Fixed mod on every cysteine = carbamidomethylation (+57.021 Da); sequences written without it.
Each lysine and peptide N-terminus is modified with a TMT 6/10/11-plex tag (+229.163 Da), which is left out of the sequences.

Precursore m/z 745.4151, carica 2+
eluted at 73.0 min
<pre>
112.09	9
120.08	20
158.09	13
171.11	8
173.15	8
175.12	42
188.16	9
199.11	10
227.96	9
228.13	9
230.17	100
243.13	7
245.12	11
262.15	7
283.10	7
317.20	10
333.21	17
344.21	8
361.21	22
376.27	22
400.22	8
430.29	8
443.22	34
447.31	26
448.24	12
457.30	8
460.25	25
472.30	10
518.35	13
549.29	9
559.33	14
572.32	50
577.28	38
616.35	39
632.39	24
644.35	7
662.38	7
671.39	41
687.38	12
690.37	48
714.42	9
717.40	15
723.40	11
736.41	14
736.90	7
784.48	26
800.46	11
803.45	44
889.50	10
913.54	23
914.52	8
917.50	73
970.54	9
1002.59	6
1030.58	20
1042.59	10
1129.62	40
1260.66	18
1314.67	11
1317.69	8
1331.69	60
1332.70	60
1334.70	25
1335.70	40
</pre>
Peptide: MSELLNLPTSR [0.99]
Modifications: only the fixed ones
Chemical formula: C61[13C]4H113N16[15N]O20S
Intensity explained: 50%
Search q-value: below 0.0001
Organism: Drosophila melanogaster
Residues the ladder does not order: P8-T9
Peaks accounted for: 175.12 y1; 262.15 y2; 460.25 y4; 687.38 y6; 800.46 y7; 913.54 y8; 1042.59 y9; 1129.62 y10; 361.21 b1; 448.24 b2; 577.28 b3; 690.37 b4; 803.45 b5; 917.50 b6; 1030.58 b7; 158.09 y1-NH3; 245.12 y2-NH3; 443.22 y4-NH3; 333.21 a1; 549.29 a3; 662.38 a4; 889.50 a6; 1002.59 a7; 736.41 parent-H2O(2+); 736.90 parent-NH3(2+); 112.09 imm. R-NH3; 230.17 tag ion

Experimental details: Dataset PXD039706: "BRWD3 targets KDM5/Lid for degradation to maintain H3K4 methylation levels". Taxonomy: Drosophila melanogaster. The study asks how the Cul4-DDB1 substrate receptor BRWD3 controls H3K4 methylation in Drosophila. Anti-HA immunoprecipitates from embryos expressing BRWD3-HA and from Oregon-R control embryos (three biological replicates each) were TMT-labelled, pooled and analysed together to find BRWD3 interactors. Recorded for this sample: material: embryos; time: 18-24 h after egg laying; extract: anti-HA immunoprecipitation; mixed conditions: BRWD3-HA IP and Oregon-R control IP, 3 replicates each. Proteolytic enzyme: trypsin. Fragmentation by HCD; spectra measured on Orbitrap Fusion.